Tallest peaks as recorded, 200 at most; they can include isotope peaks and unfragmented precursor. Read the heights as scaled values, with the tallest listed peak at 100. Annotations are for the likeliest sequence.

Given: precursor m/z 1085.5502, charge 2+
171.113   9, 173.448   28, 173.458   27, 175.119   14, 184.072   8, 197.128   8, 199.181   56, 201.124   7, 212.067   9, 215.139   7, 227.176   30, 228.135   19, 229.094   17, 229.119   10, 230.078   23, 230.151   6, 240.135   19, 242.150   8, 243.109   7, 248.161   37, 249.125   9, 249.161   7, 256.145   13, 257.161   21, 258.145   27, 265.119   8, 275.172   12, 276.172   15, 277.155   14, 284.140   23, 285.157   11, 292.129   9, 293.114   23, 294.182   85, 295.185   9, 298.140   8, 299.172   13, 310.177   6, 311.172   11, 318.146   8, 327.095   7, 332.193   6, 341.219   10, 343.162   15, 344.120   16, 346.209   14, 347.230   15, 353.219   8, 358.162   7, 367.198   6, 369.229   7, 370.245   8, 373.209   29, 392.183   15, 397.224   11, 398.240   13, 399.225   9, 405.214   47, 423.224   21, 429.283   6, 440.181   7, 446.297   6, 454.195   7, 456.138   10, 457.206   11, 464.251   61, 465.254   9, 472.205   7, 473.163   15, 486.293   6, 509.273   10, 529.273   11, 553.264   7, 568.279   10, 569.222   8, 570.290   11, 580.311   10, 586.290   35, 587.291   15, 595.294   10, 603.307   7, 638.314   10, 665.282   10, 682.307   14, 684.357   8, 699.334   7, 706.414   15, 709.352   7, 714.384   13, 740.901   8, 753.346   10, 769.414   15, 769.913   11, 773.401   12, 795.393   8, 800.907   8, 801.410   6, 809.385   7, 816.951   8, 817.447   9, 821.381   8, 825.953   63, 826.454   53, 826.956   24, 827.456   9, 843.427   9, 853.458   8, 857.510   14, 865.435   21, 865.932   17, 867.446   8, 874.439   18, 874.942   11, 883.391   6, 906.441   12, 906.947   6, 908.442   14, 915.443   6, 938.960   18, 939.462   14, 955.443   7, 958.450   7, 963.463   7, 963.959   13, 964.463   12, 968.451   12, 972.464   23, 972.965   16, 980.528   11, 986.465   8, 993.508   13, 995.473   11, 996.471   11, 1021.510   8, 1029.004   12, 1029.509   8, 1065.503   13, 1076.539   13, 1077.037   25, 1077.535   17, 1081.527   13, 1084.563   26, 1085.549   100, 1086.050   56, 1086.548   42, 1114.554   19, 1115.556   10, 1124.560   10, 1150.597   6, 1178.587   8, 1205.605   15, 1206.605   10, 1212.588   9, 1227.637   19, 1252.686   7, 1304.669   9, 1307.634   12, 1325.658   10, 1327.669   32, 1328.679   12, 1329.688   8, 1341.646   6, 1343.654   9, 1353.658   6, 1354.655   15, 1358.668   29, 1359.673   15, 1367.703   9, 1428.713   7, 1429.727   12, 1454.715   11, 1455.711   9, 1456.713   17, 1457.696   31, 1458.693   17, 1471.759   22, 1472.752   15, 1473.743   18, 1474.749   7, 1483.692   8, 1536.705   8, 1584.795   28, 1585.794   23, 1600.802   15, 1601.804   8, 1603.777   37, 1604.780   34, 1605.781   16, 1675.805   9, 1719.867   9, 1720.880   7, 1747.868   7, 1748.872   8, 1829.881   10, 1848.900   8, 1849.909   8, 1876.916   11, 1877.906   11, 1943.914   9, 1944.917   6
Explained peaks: 199.18 is a2, 227.18 is b2, 228.14 is int(LN), 229.09 is int(NN), 230.08 is int(ND), 230.15 is int(EK-CO), 240.14 is int(EK-H2O), 258.15 is int(EK), 265.12 is int(YE-CO), 276.17 is y2-H2O, 277.16 is y2-NH3, 293.11 is int(YE), 294.18 is y2, 295.19 is y2+i, 341.22 is b3, 344.12 is int(NND), 358.16 is int(DEL), 405.21 is y3-H2O, 423.22 is y3, 440.18 is int(YEF), 457.21 is int(LNND), 472.21 is int(NDEL), 473.16 is int(NNDE), 529.27 is int(RDEK), 553.26 is b5-NH3, 568.28 is y4-H2O, 570.29 is b5, 586.29 is y4, 587.29 is y4+i, 682.31 is b6-NH3, 699.33 is b6, 714.38 is y5, 795.39 is b7-NH3, 800.91 is y12²⁺, 801.41 is y12²⁺+i, 843.43 is y6, 865.44 is b14-H2O²⁺, 865.93 is b14-H2O²⁺+i, 874.44 is b14²⁺, 874.94 is b14²⁺+i, 906.44 is y14-H2O²⁺, 906.95 is y14-H2O²⁺+i, 915.44 is y14²⁺, 938.96 is b15²⁺, 939.46 is b15²⁺+i, 958.45 is y7, 963.46 is y15-H2O²⁺, 963.96 is y15-NH3²⁺, 964.46 is y15-NH3²⁺+i, 972.46 is y15²⁺, 972.97 is y15²⁺+i, 1029.00 is y16²⁺, 1029.51 is y16²⁺+i, 1076.54 is parent-H2O²⁺, 1077.04 is parent-NH3²⁺, 1077.54 is parent-NH3²⁺+i, 1085.55 is parent²⁺, 1086.05 is parent²⁺+i, 1086.55 is parent²⁺+2i, 1114.55 is y8, 1115.56 is y8+i, 1227.64 is y9, 1327.67 is b11, 1328.68 is b11+i, 1329.69 is b11+2i, 1341.65 is y10-NH3, 1358.67 is y10, 1359.67 is y10+i, 1428.71 is a12, 1429.73 is a12+i, 1456.71 is b12, 1471.76 is y11, 1472.75 is y11+i, 1473.74 is y11+2i, 1474.75 is y11+3i, 1584.80 is b13, 1585.79 is b13+i, 1600.80 is y12, 1601.80 is y12+i, 1719.87 is a14, 1720.88 is a14+i, 1747.87 is b14, 1748.87 is b14+i, 1829.88 is y14, 1876.92 is b15, 1877.91 is b15+i, 1943.91 is y15, 1944.92 is y15+i
Plausible peptides:
* LLNNDELMIRDEKYEFK | 0.99
Mods: none
Molecular formula: C96H152N24O31S
Calculated monoisotopic mass: 2169.0776 Da
Error: +3.8 ppm
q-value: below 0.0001
Protein's organism: Fusobacterium nucleatum
Measured neutral mass: 2169.086 Da
Stretches of unproven order: N4-D5, F16-K17
Likely co-fragmented peptide: GALDNLTETEKLEDEYAQK [z=2] - 242.15 is b3, 275.17 is y2, 346.21 is y3, 509.27 is y4, 638.31 is y5, 753.35 is y6, 995.47 is y8, 1353.66 is y11

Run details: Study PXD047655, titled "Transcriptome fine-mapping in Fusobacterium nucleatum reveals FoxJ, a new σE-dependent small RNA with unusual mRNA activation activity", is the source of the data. The sample derives from Fusobacterium nucleatum subsp. nucleatum ATCC 23726. Digestion was done with trypsin. Mass spectrometer: Orbitrap Fusion. Fragmentation method: HCD.